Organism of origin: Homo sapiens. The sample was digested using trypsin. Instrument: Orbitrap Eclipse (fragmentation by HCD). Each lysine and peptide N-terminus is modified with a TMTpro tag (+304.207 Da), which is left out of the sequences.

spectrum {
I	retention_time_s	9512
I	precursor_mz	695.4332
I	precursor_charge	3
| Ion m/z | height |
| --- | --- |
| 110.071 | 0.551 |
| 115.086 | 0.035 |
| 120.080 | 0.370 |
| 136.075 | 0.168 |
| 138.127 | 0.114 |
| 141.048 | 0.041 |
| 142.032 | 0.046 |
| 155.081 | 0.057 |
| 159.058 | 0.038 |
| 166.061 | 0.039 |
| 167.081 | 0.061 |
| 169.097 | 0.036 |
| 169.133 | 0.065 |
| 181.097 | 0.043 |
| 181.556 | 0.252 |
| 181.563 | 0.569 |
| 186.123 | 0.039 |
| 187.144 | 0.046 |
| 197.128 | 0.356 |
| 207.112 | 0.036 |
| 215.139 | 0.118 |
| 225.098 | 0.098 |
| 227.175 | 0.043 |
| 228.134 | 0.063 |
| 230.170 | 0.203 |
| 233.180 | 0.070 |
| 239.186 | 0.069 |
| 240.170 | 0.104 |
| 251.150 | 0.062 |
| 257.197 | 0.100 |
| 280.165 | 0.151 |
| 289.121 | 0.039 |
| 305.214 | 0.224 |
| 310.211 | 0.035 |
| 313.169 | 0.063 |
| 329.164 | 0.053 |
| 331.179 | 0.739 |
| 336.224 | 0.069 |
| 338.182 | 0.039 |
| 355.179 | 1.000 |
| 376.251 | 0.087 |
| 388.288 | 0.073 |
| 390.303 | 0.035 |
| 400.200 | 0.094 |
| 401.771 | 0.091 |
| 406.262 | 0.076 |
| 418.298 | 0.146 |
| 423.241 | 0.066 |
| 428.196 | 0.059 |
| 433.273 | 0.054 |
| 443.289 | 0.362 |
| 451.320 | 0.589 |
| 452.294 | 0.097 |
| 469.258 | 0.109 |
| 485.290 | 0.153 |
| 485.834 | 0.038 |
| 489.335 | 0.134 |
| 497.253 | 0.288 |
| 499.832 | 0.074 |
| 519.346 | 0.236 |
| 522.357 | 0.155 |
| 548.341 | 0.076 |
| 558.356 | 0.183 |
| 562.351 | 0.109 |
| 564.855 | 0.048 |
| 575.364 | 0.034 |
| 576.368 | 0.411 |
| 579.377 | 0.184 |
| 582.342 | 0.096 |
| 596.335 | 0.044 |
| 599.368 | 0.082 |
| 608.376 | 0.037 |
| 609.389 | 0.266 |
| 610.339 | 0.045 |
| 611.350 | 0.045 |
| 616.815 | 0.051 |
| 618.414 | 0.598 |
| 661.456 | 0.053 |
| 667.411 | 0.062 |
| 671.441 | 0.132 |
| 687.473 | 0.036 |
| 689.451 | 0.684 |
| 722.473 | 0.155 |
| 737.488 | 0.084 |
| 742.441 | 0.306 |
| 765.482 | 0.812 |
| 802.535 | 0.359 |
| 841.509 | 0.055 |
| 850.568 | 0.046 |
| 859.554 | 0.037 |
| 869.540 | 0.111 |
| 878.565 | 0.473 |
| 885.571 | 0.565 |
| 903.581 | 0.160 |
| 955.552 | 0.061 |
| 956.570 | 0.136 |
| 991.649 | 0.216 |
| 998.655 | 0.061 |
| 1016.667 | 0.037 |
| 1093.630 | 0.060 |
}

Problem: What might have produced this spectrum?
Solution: ALSLLTLLNVYQK (prob. 90%)

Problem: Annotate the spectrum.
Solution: 136.075 = immonium Y, 305.214 = cleaved tag, 376.251 = b1, 451.320 = y1, 489.335 = b2, 558.356 = b3-H2O, 562.351 = y2-NH3, 576.368 = b3, 579.377 = y2, 661.456 = a4, 671.441 = b4-H2O, 689.451 = b4, 742.441 = y3, 802.535 = b5, 841.509 = y4, 885.571 = b6-H2O, 903.581 = b6, 955.552 = y5, 998.655 = b7-H2O, 1016.667 = b7

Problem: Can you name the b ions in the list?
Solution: b1, b2, b3, b4, b5, b6 and b7.

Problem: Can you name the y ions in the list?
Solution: y1, y2, y3, y4 and y5.

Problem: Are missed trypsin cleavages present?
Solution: None.

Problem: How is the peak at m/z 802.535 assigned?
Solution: m/z 802.535 corresponds to b5, i.e. the first 5 residues (ALSLL), charge 1+.